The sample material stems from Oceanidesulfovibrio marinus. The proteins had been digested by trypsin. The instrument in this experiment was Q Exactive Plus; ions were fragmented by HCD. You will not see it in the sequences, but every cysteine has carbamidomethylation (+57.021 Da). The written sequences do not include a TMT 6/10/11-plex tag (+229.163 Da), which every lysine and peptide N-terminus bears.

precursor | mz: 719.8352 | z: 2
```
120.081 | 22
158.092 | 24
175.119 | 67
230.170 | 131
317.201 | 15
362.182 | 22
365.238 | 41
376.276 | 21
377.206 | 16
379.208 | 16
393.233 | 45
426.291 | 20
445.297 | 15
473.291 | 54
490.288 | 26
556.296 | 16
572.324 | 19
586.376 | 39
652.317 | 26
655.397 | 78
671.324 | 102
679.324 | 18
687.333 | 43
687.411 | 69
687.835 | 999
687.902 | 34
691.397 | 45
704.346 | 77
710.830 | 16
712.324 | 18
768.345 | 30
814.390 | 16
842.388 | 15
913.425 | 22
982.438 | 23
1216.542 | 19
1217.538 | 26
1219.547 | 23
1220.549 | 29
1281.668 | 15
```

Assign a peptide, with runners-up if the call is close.
- YYDGNAM[Oxidation]GFR	very strong, 99%

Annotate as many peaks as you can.
m/z 120.081: immonium F
m/z 158.092: y1-NH3
m/z 175.119: y1
m/z 230.170: cleaved tag
m/z 362.182: y3-NH3
m/z 365.238: a1
m/z 379.208: y3
m/z 393.233: b1
m/z 556.296: b2
m/z 671.324: b3
m/z 687.835: prec-CH4SO^2+
m/z 704.346: y7-CH4SO
m/z 710.830: prec-H2O^2+
m/z 768.345: y7
m/z 814.390: a5
m/z 842.388: b5
m/z 913.425: b6
m/z 982.438: y9-CH4SO

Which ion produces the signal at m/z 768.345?
m/z 768.345 corresponds to y7, i.e. the last 7 residues (GNAMGFR), charge 1+.

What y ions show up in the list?
y1, y3 and y7.